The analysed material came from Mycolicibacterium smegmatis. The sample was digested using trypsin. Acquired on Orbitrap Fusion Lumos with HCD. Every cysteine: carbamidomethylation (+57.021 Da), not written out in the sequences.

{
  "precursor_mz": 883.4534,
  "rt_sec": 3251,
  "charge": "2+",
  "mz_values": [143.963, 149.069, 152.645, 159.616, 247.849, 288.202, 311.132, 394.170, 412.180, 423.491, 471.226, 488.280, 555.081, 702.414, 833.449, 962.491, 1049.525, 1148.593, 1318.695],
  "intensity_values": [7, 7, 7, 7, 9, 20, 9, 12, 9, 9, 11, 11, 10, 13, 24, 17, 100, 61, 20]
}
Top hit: TSTGTGLVSEMTLAELR (confidence 0.99)
Mass error: -0.3 ppm
Bond coverage: 8 of 16
Observed mass: 1764.892 Da
Fragment assignments: y9 at 1049.525; y10 at 1148.593; y7 at 833.449; y12 at 1318.695; y2 at 288.202; y8 at 962.491; y6 at 702.414; y4 at 488.280